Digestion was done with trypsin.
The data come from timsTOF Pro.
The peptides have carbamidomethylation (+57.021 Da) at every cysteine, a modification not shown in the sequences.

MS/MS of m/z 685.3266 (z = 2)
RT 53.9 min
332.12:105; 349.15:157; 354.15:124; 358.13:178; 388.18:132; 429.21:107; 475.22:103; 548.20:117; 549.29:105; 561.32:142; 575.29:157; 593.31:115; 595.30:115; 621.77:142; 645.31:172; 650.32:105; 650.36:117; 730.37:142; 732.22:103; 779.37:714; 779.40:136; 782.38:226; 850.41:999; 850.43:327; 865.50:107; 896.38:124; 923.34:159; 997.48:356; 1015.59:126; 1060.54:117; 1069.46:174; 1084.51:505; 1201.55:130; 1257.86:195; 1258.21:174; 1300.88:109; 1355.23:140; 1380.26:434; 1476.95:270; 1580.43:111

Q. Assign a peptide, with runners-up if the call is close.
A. GLDSFAETTCIR, probability 99%

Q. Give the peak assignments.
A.
| m/z | ion |
|---|---|
| 549.29 | y4 |
| 779.37 | y6 |
| 850.41 | y7 |
| 997.48 | y8 |
| 1084.51 | y9 |

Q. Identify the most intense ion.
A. m/z 850.41 is assigned as y7, that is, the last 7 residues (AETTCIR), charge 1+.

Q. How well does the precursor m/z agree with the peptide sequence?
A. Theory gives m/z 685.3245; the error is then +3.1 ppm.

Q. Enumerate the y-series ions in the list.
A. y4, y6, y7, y8 and y9.

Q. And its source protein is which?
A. Metalloendopeptidase (A0A8C7QFJ0, Oncorhynchus mykiss), residues 113 to 124; it is shared, with other genes numbering 17.